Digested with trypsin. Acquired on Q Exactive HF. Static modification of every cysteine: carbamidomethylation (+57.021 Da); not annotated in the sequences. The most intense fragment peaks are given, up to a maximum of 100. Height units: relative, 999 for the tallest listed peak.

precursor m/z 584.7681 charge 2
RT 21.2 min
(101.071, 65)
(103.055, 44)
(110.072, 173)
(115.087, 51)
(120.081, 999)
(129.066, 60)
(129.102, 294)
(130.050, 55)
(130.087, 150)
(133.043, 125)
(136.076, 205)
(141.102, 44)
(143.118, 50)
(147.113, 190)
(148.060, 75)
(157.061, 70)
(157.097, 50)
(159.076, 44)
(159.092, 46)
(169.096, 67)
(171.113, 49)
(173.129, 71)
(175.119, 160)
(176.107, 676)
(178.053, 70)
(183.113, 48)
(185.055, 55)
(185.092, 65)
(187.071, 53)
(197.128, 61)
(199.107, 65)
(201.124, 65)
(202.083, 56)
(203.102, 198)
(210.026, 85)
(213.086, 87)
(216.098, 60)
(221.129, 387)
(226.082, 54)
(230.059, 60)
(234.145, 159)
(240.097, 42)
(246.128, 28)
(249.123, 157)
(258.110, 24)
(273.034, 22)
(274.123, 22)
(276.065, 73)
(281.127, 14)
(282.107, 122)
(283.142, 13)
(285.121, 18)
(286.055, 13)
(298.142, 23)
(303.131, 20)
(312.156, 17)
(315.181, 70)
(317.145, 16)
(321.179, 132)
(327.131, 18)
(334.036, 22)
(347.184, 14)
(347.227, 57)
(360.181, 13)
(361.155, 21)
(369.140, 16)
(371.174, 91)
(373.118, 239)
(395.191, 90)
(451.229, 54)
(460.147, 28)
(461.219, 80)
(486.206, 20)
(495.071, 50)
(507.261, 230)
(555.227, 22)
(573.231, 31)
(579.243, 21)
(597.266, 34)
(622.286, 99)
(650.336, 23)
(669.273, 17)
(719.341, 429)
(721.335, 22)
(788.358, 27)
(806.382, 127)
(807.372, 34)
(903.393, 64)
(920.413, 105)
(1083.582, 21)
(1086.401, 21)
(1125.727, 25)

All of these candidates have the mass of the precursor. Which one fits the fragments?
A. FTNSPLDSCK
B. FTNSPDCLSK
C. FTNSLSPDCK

B = FTNSPDCLSK.

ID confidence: almost certain, 99%
Peak assignments:
120.08: imm. F
129.10: y1-18
130.09: y1-17
133.04: imm. C(cam)
147.11: y1
221.13: a2
234.15: y2
249.12: b2
303.13: y5-17(2+)
347.23: y3
361.16: internal CLS
373.12: internal PDC
460.15: internal SPDC
507.26: y4
573.23: internal PDCLS
622.29: y5
719.34: y6
788.36: y7-18
903.39: y8-17
920.41: y8